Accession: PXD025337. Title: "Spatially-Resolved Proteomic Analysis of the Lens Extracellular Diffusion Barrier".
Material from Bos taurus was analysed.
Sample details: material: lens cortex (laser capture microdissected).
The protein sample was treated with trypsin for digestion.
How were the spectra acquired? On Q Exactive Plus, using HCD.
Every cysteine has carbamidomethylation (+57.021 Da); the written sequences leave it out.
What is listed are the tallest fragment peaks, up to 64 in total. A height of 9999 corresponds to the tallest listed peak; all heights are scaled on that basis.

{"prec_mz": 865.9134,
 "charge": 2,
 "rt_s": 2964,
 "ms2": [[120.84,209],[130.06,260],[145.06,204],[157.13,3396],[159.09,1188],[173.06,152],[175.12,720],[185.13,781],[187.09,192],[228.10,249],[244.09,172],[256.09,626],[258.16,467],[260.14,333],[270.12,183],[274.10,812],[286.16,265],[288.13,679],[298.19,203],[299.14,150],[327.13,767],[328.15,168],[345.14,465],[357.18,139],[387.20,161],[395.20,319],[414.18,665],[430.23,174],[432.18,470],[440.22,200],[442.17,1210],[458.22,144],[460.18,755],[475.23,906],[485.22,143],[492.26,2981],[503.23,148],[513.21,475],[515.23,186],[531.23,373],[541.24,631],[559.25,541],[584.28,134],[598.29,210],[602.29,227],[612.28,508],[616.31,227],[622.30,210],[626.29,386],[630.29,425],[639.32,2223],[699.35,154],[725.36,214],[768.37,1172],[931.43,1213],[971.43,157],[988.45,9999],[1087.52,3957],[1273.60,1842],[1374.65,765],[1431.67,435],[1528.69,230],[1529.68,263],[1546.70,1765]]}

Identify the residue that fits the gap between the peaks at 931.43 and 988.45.
Between the peaks lies a gap of 57.02, matching glycine (G), for which the residue mass is 57.02.

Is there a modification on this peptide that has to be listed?
Yes, the peptide bears deamidation on N3.

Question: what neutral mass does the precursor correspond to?
In daltons, 1729.812, from (m/z − 1.00728) × 2.

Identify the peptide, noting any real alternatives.
AIN[Deamidated]GTWVGYEFPGYR [high, 99%]

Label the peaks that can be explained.
- y1 +R, 175.12
- y3 +GY, 395.20
- y4 +P, 492.26
- y5 +F, 639.32
- y6 +E, 768.37
- y7 +Y, 931.43
- y8 +G, 988.45
- y9 +V, 1087.52
- y10 +W, 1273.60
- y11 +T, 1374.65
- y12 +G, 1431.67
- y13 +N[Deamidated], 1546.70
- b2 +AI, 185.13
- b5 +N[Deamidated]GT, 458.22
- y4-NH3, 475.23
- y5-NH3, 622.30
- y8-NH3, 971.43
- y13-H2O, 1528.69
- y13-NH3, 1529.68
- b6-H2O, 626.29
- b7-H2O, 725.36
- a2, 157.13
- a5, 430.23
- internal N[Deamidated]G-CO, 145.06
- internal N[Deamidated]G, 173.06
- internal N[Deamidated]GT-H2O, 256.09
- internal WV-CO, 258.16
- internal TW-CO, 260.14
- internal TW-H2O, 270.12
- internal N[Deamidated]GT, 274.10
- internal WV, 286.16
- internal TW, 288.13
- internal TWV, 387.20
- internal N[Deamidated]GTW, 460.18
- immonium W, 159.09